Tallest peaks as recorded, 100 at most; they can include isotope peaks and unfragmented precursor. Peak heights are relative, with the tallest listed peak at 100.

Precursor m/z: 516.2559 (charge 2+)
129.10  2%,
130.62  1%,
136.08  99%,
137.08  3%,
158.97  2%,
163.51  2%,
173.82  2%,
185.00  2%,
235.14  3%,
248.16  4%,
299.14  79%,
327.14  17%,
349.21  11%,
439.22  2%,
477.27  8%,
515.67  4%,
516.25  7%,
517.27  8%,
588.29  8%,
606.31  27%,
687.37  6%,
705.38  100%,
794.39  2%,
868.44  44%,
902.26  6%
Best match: YYVEQTTK
P(correct): 99%
Lower-ranked matches: -
Modified residues: none; Molecular formula: C47H70N10O16; Precursor mass error: +0.1 ppm; Explained intensity: 91%; Backbone bonds with an ion: 6 of 7; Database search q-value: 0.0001; Measured neutral mass: 1030.497 Da; Stretches of unproven order: T7-K8
Assignments:
- y1-H2O, 129.10
- imm(Y), 136.08
- imm(Y)+i, 137.08
- y2, 248.16
- a2, 299.14
- b2, 327.14
- y3, 349.21
- y4, 477.27
- y5-H2O, 588.29
- y5, 606.31
- y6-H2O, 687.37
- y6, 705.38
- y7, 868.44

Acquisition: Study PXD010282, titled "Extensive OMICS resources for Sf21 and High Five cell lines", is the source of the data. The study covers Spodoptera frugiperda and Trichoplusia ni. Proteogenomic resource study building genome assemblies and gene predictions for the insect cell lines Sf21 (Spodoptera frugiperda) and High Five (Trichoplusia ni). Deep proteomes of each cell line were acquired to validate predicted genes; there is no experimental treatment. Conditions of this sample: strain: High Five; material: cells; extract: tryptic peptides, high pH reversed-phase prefractionated; method: MaxQuant Andromeda peak list, HCD FTMS. Digestion enzyme: trypsin. Where isotope peaks gave a fragment's charge, it was converted to its singly charged m/z.